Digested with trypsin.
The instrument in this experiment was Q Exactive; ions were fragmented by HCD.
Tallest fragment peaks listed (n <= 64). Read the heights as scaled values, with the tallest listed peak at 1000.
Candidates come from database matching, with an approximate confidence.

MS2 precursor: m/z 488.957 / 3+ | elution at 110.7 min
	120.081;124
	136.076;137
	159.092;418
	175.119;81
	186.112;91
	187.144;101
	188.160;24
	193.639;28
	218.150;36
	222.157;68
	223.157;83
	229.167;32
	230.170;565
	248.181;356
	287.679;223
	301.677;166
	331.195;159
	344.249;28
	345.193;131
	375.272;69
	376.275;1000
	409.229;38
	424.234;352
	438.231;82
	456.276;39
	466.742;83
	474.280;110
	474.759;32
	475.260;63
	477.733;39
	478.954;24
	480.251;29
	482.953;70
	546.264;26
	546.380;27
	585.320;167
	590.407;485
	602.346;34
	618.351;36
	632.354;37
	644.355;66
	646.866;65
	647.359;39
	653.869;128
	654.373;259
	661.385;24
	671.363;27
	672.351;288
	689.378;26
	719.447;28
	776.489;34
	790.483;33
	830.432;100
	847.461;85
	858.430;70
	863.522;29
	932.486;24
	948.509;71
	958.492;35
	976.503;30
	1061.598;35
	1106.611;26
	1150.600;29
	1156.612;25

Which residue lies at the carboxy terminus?
Lysine [K].

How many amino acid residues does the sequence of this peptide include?
8 amino acid residues.

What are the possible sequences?
(tmt)-RSESWTLK(tmt)
Chance of being right: 0.99

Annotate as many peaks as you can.
376.275 y1 +K(tmt); 590.407 y3 +TL; 776.489 y4 +W; 863.522 y5 +S; 193.639 b1²⁺ +(tmt)-R; 602.346 b3 +SE; 301.677 b3²⁺; 689.378 b4 +S; 345.193 b4²⁺; 438.231 b5²⁺ +W; 976.503 b6 +T; 456.276 b2-NH3; 585.320 b3-NH3; 671.363 b4-H2O; 672.351 b4-NH3; 858.430 b5-NH3; 958.492 b6-H2O; 661.385 a4; 948.509 a6; 482.953 precursor-H2O³⁺; 159.092 imm. W; 230.170 cleaved tag